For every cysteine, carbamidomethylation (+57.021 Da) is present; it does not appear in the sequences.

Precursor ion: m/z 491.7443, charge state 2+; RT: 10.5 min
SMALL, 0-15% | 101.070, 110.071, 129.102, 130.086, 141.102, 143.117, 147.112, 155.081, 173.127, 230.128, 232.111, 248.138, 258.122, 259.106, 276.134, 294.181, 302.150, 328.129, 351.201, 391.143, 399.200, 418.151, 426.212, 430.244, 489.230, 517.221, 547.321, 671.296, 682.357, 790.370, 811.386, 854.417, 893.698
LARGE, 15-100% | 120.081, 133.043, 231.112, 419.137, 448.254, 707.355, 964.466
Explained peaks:
* 147.11 = y1
* 294.18 = y2
* 351.20 = y3
* 448.25 = y4
* 547.32 = y5
* 707.36 = y6
* 854.42 = y7
* 276.13 = b2
* 129.10 = y1-H2O
* 130.09 = y1-NH3
* 430.24 = y4-H2O
* 258.12 = b2-H2O
* 259.11 = b2-NH3
* 418.15 = b3-H2O
* 419.14 = b3-NH3
* 517.22 = b4-H2O
* 671.30 = b6-H2O
* 101.07 = a1
* 248.14 = a2
* 155.08 = int. PG
* 302.15 = int. PGF
* 120.08 = imm F
* 133.04 = imm C(cam)
Candidate: QFCVPGFK
Reliability: 0.99
Formula: C46H67N11O11S
Calculated monoisotopic mass: 981.4742 Da
Backbone bonds with an ion: 7 of 7
Neutral mass: 981.474 Da

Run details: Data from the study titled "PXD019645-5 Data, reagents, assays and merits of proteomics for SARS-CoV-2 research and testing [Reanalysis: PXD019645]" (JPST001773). The peptides result from digestion with trypsin. Mass spectrometer: Orbitrap Fusion Lumos.